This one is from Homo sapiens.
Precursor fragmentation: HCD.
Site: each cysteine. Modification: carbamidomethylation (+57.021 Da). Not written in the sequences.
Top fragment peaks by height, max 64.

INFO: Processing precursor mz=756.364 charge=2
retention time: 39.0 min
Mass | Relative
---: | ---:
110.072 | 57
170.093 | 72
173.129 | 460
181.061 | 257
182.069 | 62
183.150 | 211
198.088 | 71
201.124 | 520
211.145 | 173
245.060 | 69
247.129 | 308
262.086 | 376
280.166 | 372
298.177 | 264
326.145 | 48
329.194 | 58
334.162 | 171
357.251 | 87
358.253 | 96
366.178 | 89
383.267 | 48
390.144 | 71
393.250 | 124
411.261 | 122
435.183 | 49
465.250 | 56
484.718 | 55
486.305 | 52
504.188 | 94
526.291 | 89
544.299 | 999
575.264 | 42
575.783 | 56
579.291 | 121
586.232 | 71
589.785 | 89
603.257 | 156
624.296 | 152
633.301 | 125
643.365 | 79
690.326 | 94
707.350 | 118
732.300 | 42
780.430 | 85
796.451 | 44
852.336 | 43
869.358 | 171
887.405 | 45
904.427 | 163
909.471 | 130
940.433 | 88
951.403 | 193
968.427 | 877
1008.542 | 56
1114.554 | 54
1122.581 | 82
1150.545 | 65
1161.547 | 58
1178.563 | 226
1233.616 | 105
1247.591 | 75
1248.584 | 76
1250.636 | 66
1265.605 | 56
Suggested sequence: NM(ox)QNVEHVPLSLD
Probability correct: 0.99
Lower-ranked matches: -
PTMs: oxidation on M2; Formula: C63H102N18O23S; Share of listed intensity explained: 85%; Bonds covered: 9 of 12; Protein match: Proteasome subunit beta type-1 (PSMB1, P20618); Residues: 185-197; Taxon: Homo sapiens; Measured neutral mass: 1510.713 Da; Order not shown by the fragments: N1-M2, P9-L10, L12-D13
Fragment assignments:
  247.129 y2
  334.162 y3
  544.299 y5
  643.365 y6
  780.430 y7
  909.471 y8
  1008.542 y9
  1122.581 y10
  1250.636 y11
  262.086 b2
  390.144 b3
  504.188 b4
  603.257 b5
  732.300 b6
  869.358 b7
  435.183 b7++
  968.427 b8
  484.718 b8++
  1178.563 b10
  589.785 b10++
  1265.605 b11
  633.301 b11++
  526.291 y5-H2O
  1233.616 y11-NH3
  198.088 b2-CH4SO
  245.060 b2-NH3
  326.145 b3-CH4SO
  586.232 b5-NH3
  852.336 b7-NH3
  904.427 b8-CH4SO
  951.403 b8-NH3
  1161.547 b10-NH3
  1247.591 b11-H2O
  624.296 b11-H2O++
  575.264 a5
  940.433 a8
  173.129 internal-LS-CO
  183.150 internal-PL-CO
  201.124 internal-LS
  211.145 internal-PL
  280.166 internal-PLS-H2O
  298.177 internal-PLS
  366.178 internal-VEH
  411.261 internal-PLSL
  465.250 internal-VEHV
  110.072 Imm-H
  1248.584 b11-H2O 13C